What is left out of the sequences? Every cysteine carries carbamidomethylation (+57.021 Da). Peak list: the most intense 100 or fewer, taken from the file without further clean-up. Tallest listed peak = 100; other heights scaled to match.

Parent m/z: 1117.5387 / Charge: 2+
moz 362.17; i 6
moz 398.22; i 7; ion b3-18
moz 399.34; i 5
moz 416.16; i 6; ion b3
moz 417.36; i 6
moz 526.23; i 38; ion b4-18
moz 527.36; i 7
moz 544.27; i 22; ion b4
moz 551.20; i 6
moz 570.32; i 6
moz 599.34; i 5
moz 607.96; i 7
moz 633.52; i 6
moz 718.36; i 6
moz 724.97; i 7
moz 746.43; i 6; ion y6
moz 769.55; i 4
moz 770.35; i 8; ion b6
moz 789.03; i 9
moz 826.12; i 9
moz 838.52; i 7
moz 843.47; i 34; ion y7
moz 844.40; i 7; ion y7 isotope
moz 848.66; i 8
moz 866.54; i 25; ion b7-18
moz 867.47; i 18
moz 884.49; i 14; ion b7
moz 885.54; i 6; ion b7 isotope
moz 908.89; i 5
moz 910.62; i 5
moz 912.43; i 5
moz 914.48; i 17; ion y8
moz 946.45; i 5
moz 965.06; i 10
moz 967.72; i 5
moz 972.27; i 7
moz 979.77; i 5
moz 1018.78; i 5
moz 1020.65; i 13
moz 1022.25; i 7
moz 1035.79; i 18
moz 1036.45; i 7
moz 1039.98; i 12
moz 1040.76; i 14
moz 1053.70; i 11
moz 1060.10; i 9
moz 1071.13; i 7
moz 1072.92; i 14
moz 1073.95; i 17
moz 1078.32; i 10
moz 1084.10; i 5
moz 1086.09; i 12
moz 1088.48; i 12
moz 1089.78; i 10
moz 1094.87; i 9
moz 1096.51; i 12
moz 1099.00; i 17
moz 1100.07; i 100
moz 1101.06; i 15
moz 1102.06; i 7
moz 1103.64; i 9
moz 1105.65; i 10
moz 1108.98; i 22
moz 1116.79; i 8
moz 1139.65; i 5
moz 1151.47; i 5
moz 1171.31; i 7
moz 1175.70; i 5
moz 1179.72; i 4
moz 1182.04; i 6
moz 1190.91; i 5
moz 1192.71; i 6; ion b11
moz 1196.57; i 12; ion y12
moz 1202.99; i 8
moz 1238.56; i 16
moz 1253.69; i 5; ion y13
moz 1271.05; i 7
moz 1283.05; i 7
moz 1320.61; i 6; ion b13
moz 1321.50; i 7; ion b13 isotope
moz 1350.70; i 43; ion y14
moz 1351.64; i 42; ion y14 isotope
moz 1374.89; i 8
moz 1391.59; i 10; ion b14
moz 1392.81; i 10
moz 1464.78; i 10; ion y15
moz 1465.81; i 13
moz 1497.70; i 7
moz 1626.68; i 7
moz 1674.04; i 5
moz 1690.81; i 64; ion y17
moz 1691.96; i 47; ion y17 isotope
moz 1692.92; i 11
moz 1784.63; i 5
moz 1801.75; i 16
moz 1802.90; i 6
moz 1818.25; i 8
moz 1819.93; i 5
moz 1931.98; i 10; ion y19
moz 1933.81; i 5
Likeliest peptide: (fo)-HHLQPENPGPGGAAPSLEQNR
Confidence: 0.80
Neutral mass: 2233.063 Da

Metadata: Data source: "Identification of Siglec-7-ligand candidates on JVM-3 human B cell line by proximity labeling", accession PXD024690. The biological material was derived from Homo sapiens. Sample details: strain: JVM-3; material: cells; treatment: Siglec-7(R124A)-Fc binding-deficient control bait; extract: streptavidin pull-down of proximity-biotinylated proteins. Digestion enzyme: trypsin. MS instrument: LTQ Orbitrap Elite | fragmentation: CID. Fragment masses are of low resolution, good to about 0.5 m/z.